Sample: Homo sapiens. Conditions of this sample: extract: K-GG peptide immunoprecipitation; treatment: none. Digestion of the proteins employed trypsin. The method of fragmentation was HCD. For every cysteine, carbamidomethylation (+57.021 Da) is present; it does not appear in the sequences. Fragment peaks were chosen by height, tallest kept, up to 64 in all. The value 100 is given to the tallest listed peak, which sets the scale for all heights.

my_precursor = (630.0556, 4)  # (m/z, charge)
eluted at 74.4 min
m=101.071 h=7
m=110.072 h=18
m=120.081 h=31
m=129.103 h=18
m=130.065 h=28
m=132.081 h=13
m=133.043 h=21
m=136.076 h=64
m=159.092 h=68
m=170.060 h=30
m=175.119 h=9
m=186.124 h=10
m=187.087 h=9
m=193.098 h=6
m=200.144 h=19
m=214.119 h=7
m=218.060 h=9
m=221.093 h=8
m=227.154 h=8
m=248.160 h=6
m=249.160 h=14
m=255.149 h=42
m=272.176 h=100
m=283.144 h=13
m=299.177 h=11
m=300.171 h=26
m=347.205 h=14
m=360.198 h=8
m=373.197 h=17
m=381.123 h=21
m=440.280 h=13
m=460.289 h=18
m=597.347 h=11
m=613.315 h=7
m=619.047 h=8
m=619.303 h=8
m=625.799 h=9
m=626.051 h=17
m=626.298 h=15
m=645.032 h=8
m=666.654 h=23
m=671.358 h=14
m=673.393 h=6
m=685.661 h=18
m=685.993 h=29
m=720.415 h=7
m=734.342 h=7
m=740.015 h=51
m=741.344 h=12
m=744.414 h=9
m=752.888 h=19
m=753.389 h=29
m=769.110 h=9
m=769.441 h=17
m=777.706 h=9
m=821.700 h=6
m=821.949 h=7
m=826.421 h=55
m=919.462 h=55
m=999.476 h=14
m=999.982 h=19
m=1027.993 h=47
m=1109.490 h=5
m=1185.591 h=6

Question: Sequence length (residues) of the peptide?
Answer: 19 residues in total.

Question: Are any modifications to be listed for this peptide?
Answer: No modifications to list.

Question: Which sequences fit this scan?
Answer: {"WLYGCWFYRPNETFHLATR": 0.99}

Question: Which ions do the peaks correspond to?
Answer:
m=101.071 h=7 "unassigned"
m=110.072 h=18 "immonium H"
m=120.081 h=31 "immonium F"
m=129.103 h=18 "unassigned"
m=130.065 h=28 "unassigned"
m=132.081 h=13 "unassigned"
m=133.043 h=21 "immonium C(cam)"
m=136.076 h=64 "immonium Y"
m=159.092 h=68 "immonium W"
m=170.060 h=30 "unassigned"
m=175.119 h=9 "y_1"
m=186.124 h=10 "unassigned"
m=187.087 h=9 "unassigned"
m=193.098 h=6 "YG-CO internal"
m=200.144 h=19 "unassigned"
m=214.119 h=7 "unassigned"
m=218.060 h=9 "GC internal"
m=221.093 h=8 "YG internal"
m=227.154 h=8 "unassigned"
m=248.160 h=6 "unassigned"
m=249.160 h=14 "unassigned"
m=255.149 h=42 "unassigned"
m=272.176 h=100 "a_2"
m=283.144 h=13 "unassigned"
m=299.177 h=11 "y_5++"
m=300.171 h=26 "b_2"
m=347.205 h=14 "y_3"
m=360.198 h=8 "unassigned"
m=373.197 h=17 "unassigned"
m=381.123 h=21 "YGC internal"
m=440.280 h=13 "unassigned"
m=460.289 h=18 "y_4"
m=597.347 h=11 "y_5"
m=613.315 h=7 "y_14+++"
m=619.047 h=8 "unassigned"
m=619.303 h=8 "unassigned"
m=625.799 h=9 "p-NH3++++"
m=626.051 h=17 "p-NH3++++ isotope"
m=626.298 h=15 "p-NH3++++ 2nd isotope"
m=645.032 h=8 "unassigned"
m=666.654 h=23 "y_15+++"
m=671.358 h=14 "y_11++"
m=673.393 h=6 "unassigned"
m=685.661 h=18 "y_16+++"
m=685.993 h=29 "y_16+++ isotope"
m=720.415 h=7 "unassigned"
m=734.342 h=7 "unassigned"
m=740.015 h=51 "y_17+++"
m=741.344 h=12 "unassigned"
m=744.414 h=9 "y_6"
m=752.888 h=19 "y_12++"
m=753.389 h=29 "y_12++ isotope"
m=769.110 h=9 "unassigned"
m=769.441 h=17 "unassigned"
m=777.706 h=9 "y_18+++"
m=821.700 h=6 "unassigned"
m=821.949 h=7 "unassigned"
m=826.421 h=55 "y_13++"
m=919.462 h=55 "y_14++"
m=999.476 h=14 "y_15++"
m=999.982 h=19 "y_15++ isotope"
m=1027.993 h=47 "y_16++"
m=1109.490 h=5 "unassigned"
m=1185.591 h=6 "unassigned"

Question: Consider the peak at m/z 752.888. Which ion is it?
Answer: m/z 752.888 corresponds to y_12++, i.e. the last 12 residues (YRPNETFHLATR), charge 2+.

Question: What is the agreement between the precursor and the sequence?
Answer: Theory gives m/z 630.0535; the error is then +3.4 ppm.